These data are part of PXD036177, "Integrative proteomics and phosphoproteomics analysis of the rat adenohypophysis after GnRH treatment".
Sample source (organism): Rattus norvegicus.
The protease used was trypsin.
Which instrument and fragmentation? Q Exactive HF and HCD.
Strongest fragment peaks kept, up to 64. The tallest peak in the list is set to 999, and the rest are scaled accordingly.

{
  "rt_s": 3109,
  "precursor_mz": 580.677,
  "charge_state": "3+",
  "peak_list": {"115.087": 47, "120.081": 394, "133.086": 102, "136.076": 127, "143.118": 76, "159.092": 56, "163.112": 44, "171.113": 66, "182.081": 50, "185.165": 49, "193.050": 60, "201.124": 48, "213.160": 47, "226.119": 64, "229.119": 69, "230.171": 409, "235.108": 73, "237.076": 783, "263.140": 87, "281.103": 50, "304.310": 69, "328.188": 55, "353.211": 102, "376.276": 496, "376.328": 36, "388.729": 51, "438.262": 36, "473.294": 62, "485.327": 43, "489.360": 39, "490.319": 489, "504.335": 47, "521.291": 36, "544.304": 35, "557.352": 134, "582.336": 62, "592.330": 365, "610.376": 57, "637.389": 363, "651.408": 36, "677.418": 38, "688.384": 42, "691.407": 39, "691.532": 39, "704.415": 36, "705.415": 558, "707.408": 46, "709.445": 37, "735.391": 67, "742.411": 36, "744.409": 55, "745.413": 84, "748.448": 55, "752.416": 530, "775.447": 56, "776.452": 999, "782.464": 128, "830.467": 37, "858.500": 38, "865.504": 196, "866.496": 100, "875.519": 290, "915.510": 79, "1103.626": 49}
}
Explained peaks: 120.081 -> immonium F, 143.118 -> int. AV-CO, 171.113 -> int. AV, 185.165 -> int. VL-CO, 201.124 -> int. LD-CO, 213.160 -> int. VL, 229.119 -> int. LD, 230.171 -> tag ion, 328.188 -> int. VLD, 376.276 -> y1, 473.294 -> y2-NH3, 490.319 -> y2, 521.291 -> b3, 592.330 -> b4, 637.389 -> y3, 677.418 -> a5, 705.415 -> b5, 735.391 -> y4-NH3, 752.416 -> y4, 776.452 -> b6, 865.504 -> y5, 875.519 -> b7, 1103.626 -> b9
Ranking: {"[TMT6plex]-FGSALAVLDFNK[TMT6plex]": "very strong"}
Modifications: a TMT 6/10/11-plex tag on the N-terminus and a TMT 6/10/11-plex tag on K12
Chemical formula: C76[13C]8H132N16[15N]2O21
Backbone bonds with an ion: 9 of 11
Protein match: Phosphatidylinositol-glycan-specific phospholipase D (Gpld1, Q8R2H5)
Location: 451-462
Measured neutral mass: 1739.009 Da
Order not shown by the fragments: F1-S3